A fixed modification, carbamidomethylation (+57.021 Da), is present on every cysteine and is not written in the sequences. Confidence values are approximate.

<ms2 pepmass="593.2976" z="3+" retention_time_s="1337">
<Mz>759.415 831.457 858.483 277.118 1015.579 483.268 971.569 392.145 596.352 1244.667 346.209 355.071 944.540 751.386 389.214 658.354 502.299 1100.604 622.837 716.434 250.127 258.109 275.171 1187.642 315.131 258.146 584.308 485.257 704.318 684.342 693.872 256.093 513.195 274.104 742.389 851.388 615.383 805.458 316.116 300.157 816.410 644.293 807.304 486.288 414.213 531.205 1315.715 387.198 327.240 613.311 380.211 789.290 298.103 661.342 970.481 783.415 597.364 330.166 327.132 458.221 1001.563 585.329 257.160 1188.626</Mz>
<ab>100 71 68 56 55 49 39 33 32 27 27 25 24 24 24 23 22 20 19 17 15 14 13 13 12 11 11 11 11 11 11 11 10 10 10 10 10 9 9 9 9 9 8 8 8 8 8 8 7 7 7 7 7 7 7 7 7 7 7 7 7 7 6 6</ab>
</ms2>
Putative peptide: FEDAAGSELVYLHAQK
Reliability: very strong, 99%
Modified residues: none
Chemical formula: C80H120N20O26
Error: +1.5 ppm
Explained intensity: 59%
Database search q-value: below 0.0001
Measured neutral mass: 1776.871 Da
Order taken from the database: F1-E2, Q15-K16
Peak labels: 256.093 [int(GSE-18)] | 257.160 [y(2)-18] | 258.109 [int(DAA)] | 258.146 [y(2)-17] | 274.104 [int(GSE)] | 275.171 [y(2)] | 277.118 [b(2)] | 298.103 [int(EDA-18)] | 315.131 [int(DAAG)] | 316.116 [int(EDA)] | 330.166 [int(SEL)] | 346.209 [y(3)] | 380.211 [y(6)^2+] | 392.145 [b(3)] | 414.213 [int(YLH)] | 483.268 [y(4)] | 486.288 [y(8)^2+] | 596.352 [y(5)] | 622.837 [y(11)^2+] | 658.354 [y(12)^2+] | 693.872 [y(13)^2+] | 742.389 [y(6)-17] | 751.386 [y(14)^2+] | 759.415 [y(6)] | 858.483 [y(7)] | 971.569 [y(8)] | 1100.604 [y(9)] | 1187.642 [y(10)] | 1244.667 [y(11)]

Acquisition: The sample material stems from Myxococcus xanthus. Conditions of this sample: material: cells; treatment: biotin 100 µM and cephalexin 35 µg/ml; time: 4 h; medium: 1% CTT liquid medium; extract: streptavidin enrichment of biotinylated proteins, on-bead tryptic digest. Cleaved with trypsin. The measurements used Orbitrap Exploris 480 as the mass spectrometer and HCD for fragmentation.